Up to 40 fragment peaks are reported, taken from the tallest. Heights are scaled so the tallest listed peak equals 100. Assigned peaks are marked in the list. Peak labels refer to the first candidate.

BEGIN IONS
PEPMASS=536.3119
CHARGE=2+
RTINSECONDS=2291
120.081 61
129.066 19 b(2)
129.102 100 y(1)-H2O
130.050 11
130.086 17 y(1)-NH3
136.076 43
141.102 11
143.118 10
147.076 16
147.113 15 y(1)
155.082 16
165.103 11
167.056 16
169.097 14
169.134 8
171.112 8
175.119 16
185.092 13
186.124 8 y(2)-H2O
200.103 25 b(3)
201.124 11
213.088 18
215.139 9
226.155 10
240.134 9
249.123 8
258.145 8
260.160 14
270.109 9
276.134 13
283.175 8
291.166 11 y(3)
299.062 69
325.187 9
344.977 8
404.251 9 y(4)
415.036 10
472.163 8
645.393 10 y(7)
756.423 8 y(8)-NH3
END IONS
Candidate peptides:
  GAAVQAGILSGK (confidence 99%)
Mods: none
Calculated mass: 1070.6084 Da
Precursor error: +0.8 ppm
Share of listed intensity explained: 32%
Backbone bonds with an ion: 6 of 11
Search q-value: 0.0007
Neutral mass: 1070.609 Da
Specificity: one end was not made by the enzyme
Order not fixed by the main ion series: G1-A2, V4-Q5, A6-I8, S10-G11

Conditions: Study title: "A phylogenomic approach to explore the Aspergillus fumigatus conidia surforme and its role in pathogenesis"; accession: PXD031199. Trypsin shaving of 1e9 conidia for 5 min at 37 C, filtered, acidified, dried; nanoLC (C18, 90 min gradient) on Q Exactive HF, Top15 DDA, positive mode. Sample conditions: material: conidial surface peptides (trypsin shaving); medium: potato dextrose agar. Digestion of the proteins employed trypsin. The peptides were measured on Q Exactive HF.